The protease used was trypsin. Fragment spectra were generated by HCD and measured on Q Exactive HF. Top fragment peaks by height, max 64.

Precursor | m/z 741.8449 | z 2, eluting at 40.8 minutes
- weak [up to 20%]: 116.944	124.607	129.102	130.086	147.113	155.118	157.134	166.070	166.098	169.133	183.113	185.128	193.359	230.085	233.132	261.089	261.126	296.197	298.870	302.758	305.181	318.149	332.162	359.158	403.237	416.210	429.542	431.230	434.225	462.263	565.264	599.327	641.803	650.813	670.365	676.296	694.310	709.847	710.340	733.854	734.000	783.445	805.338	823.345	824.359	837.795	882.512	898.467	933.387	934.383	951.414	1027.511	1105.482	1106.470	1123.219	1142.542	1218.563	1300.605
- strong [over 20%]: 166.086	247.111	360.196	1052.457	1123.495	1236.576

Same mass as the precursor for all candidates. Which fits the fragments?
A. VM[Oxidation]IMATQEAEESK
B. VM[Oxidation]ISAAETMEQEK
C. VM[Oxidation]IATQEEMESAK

C, that is, VM[Oxidation]IATQEEMESAK. Matched b and y ions stand at 5 for A, 5 for B and 13 for C.

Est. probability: 0.99
Peak labels:
- y1+ +K, 147.113
- y3+ +SA, 305.181
- y4+ +E, 434.225
- y5+ +M, 565.264
- y6+ +E, 694.310
- y7+ +E, 823.345
- y8+ +Q, 951.414
- y9+ +T, 1052.457
- y10+ +A, 1123.495
- y11+ +I, 1236.576
- b2+ +VM[Oxidation], 247.111
- b3+ +I, 360.196
- b4+ +A, 431.230
- y1-H2O+, 129.102
- y1-NH3+, 130.086
- y4-H2O+, 416.210
- y6-H2O+, 676.296
- y7-H2O+, 805.338
- y8-H2O+, 933.387
- y8-NH3+, 934.383
- y10-H2O+, 1105.482
- y10-NH3+, 1106.470
- y11-H2O+, 1218.563
- b2-CH4SO+, 183.113
- b3-CH4SO+, 296.197
- a4+, 403.237
- prec-CH4SO++, 709.847
- int. IA-CO, 157.134
- int. IA, 185.128
- int. M[Oxidation]I-CO, 233.132
- int. EM, 261.089
- int. M[Oxidation]I, 261.126
- int. M[Oxidation]IA, 332.162
- int. TQE, 359.158